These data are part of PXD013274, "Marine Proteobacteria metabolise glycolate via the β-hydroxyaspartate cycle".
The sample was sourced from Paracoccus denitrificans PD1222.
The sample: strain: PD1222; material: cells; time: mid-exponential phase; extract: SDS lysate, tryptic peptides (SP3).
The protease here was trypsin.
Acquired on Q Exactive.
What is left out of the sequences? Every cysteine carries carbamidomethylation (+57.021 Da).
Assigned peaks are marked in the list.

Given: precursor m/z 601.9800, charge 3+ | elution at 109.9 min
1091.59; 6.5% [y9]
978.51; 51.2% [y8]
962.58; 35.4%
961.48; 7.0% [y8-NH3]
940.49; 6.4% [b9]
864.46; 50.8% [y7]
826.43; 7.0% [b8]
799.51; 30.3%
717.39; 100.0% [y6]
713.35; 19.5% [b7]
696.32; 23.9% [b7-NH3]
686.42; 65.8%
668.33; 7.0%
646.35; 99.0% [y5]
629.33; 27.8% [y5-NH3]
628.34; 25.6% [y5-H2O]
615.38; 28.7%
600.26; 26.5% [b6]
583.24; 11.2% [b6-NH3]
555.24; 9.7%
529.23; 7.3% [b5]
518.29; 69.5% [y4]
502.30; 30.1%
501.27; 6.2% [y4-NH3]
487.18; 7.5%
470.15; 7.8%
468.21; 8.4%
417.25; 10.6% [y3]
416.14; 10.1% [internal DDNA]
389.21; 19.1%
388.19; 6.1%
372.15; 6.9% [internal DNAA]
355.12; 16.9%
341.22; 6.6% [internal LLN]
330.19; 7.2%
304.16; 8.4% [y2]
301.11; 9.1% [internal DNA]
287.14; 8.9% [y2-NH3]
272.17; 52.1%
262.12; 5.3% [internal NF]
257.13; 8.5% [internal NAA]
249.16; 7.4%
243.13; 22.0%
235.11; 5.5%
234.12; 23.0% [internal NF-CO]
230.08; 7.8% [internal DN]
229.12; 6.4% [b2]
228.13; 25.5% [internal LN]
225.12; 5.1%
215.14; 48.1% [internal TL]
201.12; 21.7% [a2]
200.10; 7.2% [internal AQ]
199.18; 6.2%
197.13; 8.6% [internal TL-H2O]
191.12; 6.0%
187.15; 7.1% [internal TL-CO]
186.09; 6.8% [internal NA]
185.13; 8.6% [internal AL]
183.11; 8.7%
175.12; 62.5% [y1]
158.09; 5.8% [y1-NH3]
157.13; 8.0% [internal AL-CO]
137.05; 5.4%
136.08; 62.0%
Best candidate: LDDNAALLNFAQTLER
Confidence in the match: almost certain, 99%
PTMs: none
Elemental formula: C78H126N22O27
Monoisotopic mass: 1802.9163 Da
Precursor error: +1.0 ppm
Matched intensity: 65%
Backbone bonds with an ion: 12 of 15
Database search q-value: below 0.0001
Protein: Isocitrate dehydrogenase [NADP] (Pden_2961, A1B6A1)
Protein's organism: Paracoccus denitrificans
Observed mass: 1802.918 Da
Residues whose order the peaks leave open: L1-D2, D3-A5
Likely co-fragmented peptide: ELYLALLVDR (2+), giving b2 243.13, y3 389.21, y4 502.30, y5 615.38, y6 686.42, y7 799.51